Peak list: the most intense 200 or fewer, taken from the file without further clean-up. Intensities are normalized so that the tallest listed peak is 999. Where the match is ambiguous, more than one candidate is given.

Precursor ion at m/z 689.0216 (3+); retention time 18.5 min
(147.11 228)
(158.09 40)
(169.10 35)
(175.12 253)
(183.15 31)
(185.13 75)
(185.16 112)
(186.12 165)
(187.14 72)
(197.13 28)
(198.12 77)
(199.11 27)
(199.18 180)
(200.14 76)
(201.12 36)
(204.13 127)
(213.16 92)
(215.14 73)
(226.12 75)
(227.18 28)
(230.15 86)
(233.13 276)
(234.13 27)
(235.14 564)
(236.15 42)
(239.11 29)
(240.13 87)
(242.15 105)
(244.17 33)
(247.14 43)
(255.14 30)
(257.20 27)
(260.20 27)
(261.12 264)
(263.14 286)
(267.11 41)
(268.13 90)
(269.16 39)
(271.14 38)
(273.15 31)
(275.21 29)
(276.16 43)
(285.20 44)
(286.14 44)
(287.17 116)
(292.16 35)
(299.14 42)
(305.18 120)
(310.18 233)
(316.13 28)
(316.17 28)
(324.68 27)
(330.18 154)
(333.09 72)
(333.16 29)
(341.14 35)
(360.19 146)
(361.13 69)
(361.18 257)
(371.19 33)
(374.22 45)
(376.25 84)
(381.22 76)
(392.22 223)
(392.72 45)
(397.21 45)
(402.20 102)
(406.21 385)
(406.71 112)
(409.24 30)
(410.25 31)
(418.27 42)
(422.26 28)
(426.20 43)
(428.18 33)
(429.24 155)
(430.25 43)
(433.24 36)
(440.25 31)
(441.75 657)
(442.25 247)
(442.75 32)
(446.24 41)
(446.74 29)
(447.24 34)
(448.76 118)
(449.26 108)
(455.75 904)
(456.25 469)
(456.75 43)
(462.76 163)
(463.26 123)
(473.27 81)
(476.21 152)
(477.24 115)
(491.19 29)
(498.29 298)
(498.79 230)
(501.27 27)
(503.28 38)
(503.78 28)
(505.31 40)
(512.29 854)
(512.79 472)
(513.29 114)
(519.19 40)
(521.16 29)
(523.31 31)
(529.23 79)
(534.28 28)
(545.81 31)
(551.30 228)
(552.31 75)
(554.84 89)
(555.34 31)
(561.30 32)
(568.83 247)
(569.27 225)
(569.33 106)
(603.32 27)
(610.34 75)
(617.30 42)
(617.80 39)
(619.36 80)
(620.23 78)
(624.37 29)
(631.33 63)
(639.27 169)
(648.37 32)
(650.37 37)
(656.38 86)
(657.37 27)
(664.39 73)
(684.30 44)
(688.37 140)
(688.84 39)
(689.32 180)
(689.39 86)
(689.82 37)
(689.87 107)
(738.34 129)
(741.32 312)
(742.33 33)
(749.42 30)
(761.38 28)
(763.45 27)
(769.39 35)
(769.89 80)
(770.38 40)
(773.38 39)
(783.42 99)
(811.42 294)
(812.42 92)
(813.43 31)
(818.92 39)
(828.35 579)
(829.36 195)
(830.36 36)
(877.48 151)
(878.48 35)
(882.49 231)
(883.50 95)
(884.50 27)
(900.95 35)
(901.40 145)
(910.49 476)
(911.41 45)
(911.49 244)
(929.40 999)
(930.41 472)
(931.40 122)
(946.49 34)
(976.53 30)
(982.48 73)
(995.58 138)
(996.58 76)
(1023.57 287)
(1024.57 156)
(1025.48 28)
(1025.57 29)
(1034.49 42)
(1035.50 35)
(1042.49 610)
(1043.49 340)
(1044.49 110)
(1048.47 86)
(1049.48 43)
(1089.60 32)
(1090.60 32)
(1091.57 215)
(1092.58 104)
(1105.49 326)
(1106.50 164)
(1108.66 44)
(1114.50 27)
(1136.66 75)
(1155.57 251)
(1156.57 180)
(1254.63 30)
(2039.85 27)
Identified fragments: y1 at 147.11, y2 at 310.18, y3 at 409.24, y4 at 569.27, y5 at 684.30, y6 at 741.32, y7 at 828.35, y8 at 929.40, y9 at 1042.49, y10 at 1155.57, y11 at 1254.63, b2 at 285.20, b3 at 422.26, b4 at 551.30, b4^2 at 276.16, b5^2 at 324.68, b6 at 811.42, b6^2 at 406.21, b7 at 910.49, b7^2 at 455.75, b8 at 1023.57, b8^2 at 512.29, b9 at 1136.66, b9^2 at 568.83, b10^2 at 619.36, y2-18 at 292.16, y3-17 at 392.22, b4-17 at 534.28, b5-17 at 631.33, b5-17^2 at 316.17, b6-18^2 at 397.21, b7-17^2 at 447.24, b8-18^2 at 503.28, b8-17^2 at 503.78, a4 at 523.31, a6 at 783.42, a7 at 882.49, a8 at 995.58, a9 at 1108.66, int VI-28 at 185.16, int IT-28 at 187.14, int IT-18 at 197.13, int II-28 at 199.18, int VI at 213.16, int IT at 215.14, int II at 227.18, int PY-28 at 233.13, int YV-28 at 235.14, int HE-28 at 239.11, int PY at 261.12, int YV at 263.14, int HE at 267.11, int GDC[Carbamidomethyl] at 333.09, int PYV at 360.19, int TSGD at 361.13, int PYVI at 473.27, int PY-28 13C at 234.13, int YV-28 13C at 236.15, b6^2 13C at 406.71, b7^2 13C at 456.25, b7^2 13C2 at 456.75, b8^2 13C at 512.79, b8^2 13C2 at 513.29, b4 13C at 552.31, b9^2 13C at 569.33, y6 13C at 742.33, b6 13C at 812.42, b6 13C2 at 813.43, y7 13C at 829.36, y7 13C2 at 830.36, a7 13C at 883.50, a7 13C2 at 884.50, b7 13C at 911.49, y8 13C at 930.41, y8 13C2 at 931.40, a8 13C at 996.58, b8 13C at 1024.57, b8 13C2 at 1025.57, y9 13C at 1043.49, y9 13C2 at 1044.49, y10 13C at 1156.57
Interpretation: KRHEPYVIITSGDC[Carbamidomethyl]VYK 0.99
Calculated mass: 2064.0462 Da | Mass error: -1.6 ppm | Explained intensity: 61% | Cleavages seen: 15 of 16 | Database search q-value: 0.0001 | Source protein: Glucose-1-phosphate adenylyltransferase (glgD, C7G8C4) | Protein's organism: Roseburia intestinalis | Precursor neutral mass: 2064.043 Da
Likely co-fragmented peptide: GGVKFNPDGTLDR (2+), giving y1 at 175.12, y5 at 561.30, b6 at 603.32, y7 at 773.38, y9 at 1034.49

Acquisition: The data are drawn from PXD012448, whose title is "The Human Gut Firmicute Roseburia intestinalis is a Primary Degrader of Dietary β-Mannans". Biological source: Roseburia intestinalis L1-82. enzyme=trypsin. The spectra come from Q Exactive, and fragmentation was by HCD.